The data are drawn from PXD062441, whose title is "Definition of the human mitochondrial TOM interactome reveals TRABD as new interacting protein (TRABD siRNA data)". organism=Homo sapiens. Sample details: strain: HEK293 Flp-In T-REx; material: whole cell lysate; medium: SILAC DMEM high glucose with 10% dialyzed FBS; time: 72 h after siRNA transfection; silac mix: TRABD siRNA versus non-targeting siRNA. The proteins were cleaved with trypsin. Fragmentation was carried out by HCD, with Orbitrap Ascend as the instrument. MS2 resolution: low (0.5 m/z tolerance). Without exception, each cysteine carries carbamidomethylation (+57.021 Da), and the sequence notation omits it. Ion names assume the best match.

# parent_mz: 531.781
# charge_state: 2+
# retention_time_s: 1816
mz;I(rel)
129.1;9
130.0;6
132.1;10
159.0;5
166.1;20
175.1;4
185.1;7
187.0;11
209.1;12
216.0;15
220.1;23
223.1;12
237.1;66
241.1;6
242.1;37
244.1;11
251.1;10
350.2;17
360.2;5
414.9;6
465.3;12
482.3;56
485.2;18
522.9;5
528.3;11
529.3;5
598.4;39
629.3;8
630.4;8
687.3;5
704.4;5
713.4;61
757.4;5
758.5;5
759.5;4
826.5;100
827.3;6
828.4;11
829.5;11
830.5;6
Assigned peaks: 185.1 = y1 | 242.1 = y2 | 485.2 = y5 | 598.4 = y6 | 713.4 = y7 | 826.5 = y8 | 482.3 = y9++ | 237.1 = b2 | 350.2 = b3 | 465.3 = b4 | 209.1 = a2 | 522.9 = precursor-H2O++ | 827.3 = y8 isotope
Potential peptides:
#1 VHIDIGADGR(+10), 99%
Modified residues: a heavy SILAC label on R10; Bonds covered: 7 of 9; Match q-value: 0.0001; Organism: Homo sapiens; Neutral mass: 1061.547 Da